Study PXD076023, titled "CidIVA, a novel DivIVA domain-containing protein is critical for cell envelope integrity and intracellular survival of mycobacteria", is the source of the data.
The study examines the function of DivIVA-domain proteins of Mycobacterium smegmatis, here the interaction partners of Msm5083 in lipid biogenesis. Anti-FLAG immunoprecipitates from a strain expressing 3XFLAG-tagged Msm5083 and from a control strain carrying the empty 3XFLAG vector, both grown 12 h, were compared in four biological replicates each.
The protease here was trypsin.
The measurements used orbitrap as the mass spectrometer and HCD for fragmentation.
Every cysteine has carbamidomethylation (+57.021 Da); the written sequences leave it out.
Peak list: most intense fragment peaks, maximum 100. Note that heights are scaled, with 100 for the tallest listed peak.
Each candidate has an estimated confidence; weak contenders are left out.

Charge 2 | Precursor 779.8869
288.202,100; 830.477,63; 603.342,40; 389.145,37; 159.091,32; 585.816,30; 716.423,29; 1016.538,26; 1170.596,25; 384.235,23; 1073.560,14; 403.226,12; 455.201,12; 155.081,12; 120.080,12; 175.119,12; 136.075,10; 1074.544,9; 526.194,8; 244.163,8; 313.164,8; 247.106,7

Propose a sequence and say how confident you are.
- (pyro)-QYNPGWNLSIDLR [0.99]

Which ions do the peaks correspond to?
175.119 -> y1, 288.202 -> y2, 403.226 -> y3, 603.342 -> y5, 716.423 -> y6, 830.477 -> y7, 1016.538 -> y8, 1073.560 -> y9, 585.816 -> y10²⁺, 389.145 -> b3, 526.194 -> b5-NH3, 247.106 -> a2, 155.081 -> PG internal, 455.201 -> NPGW internal, 136.075 -> Y immonium, 159.091 -> W immonium

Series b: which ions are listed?
b3.

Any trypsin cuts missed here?
None.

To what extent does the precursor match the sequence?
The theoretical m/z is 779.8861, which gives an error of +1.1 ppm.

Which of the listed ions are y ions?
y1, y2, y3, y5, y6, y7, y8, y9 and y10.